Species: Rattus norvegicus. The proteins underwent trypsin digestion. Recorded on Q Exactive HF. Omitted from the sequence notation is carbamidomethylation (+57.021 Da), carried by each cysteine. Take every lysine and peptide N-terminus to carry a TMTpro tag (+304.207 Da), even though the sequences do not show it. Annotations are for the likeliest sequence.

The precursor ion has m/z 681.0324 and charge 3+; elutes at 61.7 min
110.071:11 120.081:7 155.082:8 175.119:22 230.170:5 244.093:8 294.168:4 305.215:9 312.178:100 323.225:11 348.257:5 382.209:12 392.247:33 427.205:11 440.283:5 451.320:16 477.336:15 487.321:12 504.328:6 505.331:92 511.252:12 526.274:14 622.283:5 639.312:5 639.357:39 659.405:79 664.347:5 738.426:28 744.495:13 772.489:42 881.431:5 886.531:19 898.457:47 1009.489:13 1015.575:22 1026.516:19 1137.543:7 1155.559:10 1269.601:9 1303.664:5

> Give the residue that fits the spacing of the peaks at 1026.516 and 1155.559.
The gap is 129.043, which matches glutamate (E), residue mass 129.043.

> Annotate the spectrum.
175.119: y1 +R
312.178: y2 +H
427.205: y3 +D
526.274: y4 +V
639.357: y5 +L
738.426: y6 +V
898.457: y7 +C
1026.516: y8 +Q
1155.559: y9 +E
1269.601: y10 +N
392.247: b1 +S
505.331: b2 +I
659.405: b4 +PG
772.489: b5 +L
886.531: b6 +N
1015.575: b7 +E
1303.664: b9 +QC
294.168: y2-H2O
881.431: y7-NH3
1009.489: y8-NH3
1137.543: y9-H2O
487.321: b2-H2O
477.336: a2
744.495: a5
155.082: int(PG)
244.093: int(NE)
382.209: int(PGLN)
511.252: int(PGLNE)
639.312: int(PGLNEQ)
110.071: imm(H)
305.215: tag ion

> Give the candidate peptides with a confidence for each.
SIPGLNEQCVLVDHR, 99%